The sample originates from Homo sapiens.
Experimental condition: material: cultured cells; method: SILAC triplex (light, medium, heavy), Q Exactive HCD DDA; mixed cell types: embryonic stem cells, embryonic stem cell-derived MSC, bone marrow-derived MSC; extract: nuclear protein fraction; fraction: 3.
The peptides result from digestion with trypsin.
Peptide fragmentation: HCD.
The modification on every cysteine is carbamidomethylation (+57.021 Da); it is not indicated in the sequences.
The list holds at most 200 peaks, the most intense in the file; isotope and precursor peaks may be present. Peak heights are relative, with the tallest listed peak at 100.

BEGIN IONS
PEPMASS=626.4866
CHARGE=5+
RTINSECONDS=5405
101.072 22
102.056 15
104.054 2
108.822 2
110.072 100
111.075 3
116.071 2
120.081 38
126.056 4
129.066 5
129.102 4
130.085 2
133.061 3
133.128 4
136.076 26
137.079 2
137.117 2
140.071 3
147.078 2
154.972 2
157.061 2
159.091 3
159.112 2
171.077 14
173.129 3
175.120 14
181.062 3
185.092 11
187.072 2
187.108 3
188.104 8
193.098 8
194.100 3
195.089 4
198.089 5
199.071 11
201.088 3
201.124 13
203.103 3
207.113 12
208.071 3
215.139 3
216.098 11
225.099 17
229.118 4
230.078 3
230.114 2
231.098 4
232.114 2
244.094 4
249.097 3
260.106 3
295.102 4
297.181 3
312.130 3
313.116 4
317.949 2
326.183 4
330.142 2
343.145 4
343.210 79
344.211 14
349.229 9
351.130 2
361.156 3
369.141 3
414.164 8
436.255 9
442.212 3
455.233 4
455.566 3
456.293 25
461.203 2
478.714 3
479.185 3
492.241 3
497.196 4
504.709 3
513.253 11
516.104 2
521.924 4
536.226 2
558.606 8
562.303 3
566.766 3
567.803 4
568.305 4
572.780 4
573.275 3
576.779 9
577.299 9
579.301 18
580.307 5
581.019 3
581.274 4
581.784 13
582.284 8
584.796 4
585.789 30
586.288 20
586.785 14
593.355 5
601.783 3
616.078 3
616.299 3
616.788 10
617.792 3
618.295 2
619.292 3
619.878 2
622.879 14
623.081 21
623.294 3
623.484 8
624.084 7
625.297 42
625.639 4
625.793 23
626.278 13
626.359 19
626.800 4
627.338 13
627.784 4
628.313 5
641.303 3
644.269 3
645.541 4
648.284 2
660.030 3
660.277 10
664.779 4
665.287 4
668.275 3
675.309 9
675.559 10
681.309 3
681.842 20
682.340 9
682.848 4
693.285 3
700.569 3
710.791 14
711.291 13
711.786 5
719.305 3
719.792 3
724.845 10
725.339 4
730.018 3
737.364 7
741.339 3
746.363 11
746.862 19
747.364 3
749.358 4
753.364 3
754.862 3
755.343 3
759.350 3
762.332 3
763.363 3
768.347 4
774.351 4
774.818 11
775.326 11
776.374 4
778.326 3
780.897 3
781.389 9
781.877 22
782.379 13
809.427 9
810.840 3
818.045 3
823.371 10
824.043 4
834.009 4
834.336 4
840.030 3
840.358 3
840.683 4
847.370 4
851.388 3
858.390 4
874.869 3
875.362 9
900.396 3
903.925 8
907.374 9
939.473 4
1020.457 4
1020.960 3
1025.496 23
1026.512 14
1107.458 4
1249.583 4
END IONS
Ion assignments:
175.120	y1 +R
343.210	y3 +PA
456.293	y4 +L
593.355	y5 +H
297.181	y5++
809.427	y7 +SE
1025.496	y9 +SE
513.253	y9++
581.784	y10++ +H
1249.583	y11 +S
681.842	y12++ +I
746.363	y13++ +E
781.877	y14++ +A
903.925	y16++ +DQ[Deamidated]
216.098	b2 +QS
330.142	b3 +N
326.183	y3-NH3
572.780	y10-H2O++
573.275	y10-NH3++
616.299	y11-H2O++
616.788	y11-NH3++
737.364	y13-H2O++
198.089	b2-H2O
199.071	b2-NH3
312.130	b3-H2O
313.116	b3-NH3
414.164	b4-NH3
492.241	b9-H2O++
810.840	b15-NH3++
874.869	b16-H2O++
875.362	b16-NH3++
101.072	a1
188.104	a2
622.879	prec-H2O^5
623.081	prec-NH3^5
173.129	int IS-CO
185.092	int TT-H2O
195.089	int GH
201.088	int Q[Deamidated]A
201.124	int IS
203.103	int TT
225.099	int HS
102.056	Imm-E
110.072	Imm-H
120.081	Imm-F
111.075	Imm-H isotope
344.211	y3 isotope
582.284	y10++ isotope
682.340	y12++ isotope
682.848	y12++ 2nd isotope
746.862	y13++ isotope
747.364	y13++ 2nd isotope
782.379	y14++ isotope
Best match: QSNTTKFGHSSFDQ[Deamidated]AEISHSESEHLPAR
Confidence: 65%
Runners-up: QSNTTKFGHSSFDQAEISHSESEHLPAR via the M+1 peak, probability 20%; QSN[Deamidated]TTKFGHSSFDQAEISHSESEHLPAR, probability 5%
Organism: Homo sapiens | Precursor neutral mass: 3127.397 Da